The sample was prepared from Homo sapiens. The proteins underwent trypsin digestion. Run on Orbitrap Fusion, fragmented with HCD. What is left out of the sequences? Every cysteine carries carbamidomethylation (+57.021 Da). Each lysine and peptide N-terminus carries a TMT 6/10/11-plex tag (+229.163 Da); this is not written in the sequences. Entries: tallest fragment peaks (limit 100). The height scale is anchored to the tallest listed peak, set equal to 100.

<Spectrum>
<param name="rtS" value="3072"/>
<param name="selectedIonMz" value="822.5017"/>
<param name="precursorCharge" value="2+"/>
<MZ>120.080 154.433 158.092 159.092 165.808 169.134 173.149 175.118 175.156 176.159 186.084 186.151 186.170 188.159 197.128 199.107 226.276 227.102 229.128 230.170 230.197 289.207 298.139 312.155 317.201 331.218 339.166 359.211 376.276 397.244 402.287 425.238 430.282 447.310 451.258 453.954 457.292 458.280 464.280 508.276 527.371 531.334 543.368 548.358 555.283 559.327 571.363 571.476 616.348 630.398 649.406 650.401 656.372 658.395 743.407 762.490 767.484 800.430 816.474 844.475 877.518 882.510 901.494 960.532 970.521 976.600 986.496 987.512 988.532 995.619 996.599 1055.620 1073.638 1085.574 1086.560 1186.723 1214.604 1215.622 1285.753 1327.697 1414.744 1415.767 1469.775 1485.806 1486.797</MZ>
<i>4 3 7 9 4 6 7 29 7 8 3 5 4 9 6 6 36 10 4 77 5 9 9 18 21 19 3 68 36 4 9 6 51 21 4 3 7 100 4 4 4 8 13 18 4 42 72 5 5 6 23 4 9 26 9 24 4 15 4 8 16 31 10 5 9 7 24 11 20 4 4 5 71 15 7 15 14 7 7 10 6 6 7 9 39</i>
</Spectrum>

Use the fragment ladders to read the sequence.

The precursor appears at m/z 822.5017 with charge 2+; its neutral mass is 1642.989 Da.

y ions in order from the C-terminus, measured from water plus a proton (19.018):
y1 376.276: +357.258 = K(+229.16)
y2 447.310: +71.034 = A
y3 548.358: +101.048 = T
y4 649.406: +101.048 = T
y5 762.490: +113.084 = L/I
y6 877.518: +115.028 = D
y8 1073.638: +196.120 = a gap that fits P + V (order open)
y9 1186.723: +113.085 = L/I
Gap from the last y ion to MH+: 457.27 = a gap that fits D + L/I, or E + V, or M + P, after taking off the terminal +229.16 (order open)

Series: b; read from: N-terminus; start: a proton (1.007):
b1 359.211: +358.204 = E with the terminal +229.16
b2 458.280: +99.069 = V
b3 571.363: +113.083 = L/I
b5 767.484: +196.121 = a gap that fits P + V (order open)
b6 882.510: +115.026 = D

What the steps support is EVL<196.121>DLTTAK; they leave the rest open. L stands for leucine or isoleucine, which have the same mass.

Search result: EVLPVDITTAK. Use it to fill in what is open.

The gap of 196.121 is PV, calculated 196.121.
The peptide's calculated mass is 1642.991 Da.

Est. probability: 0.99
Assigned peaks: 169.134 internal PV-CO, 197.128 internal PV, 230.170 cleaved tag, 312.155 internal PVD, 331.218 a1, 359.211 b1, 376.276 y1, 425.238 internal LPVD, 430.282 a2, 447.310 y2, 458.280 b2, 531.334 y3-NH3, 543.368 a3, 548.358 y3, 571.363 b3, 649.406 y4, 650.401 b4-H2O, 762.490 y5, 767.484 b5, 877.518 y6, 882.510 b6, 1055.620 y8-H2O, 1073.638 y8, 1186.723 y9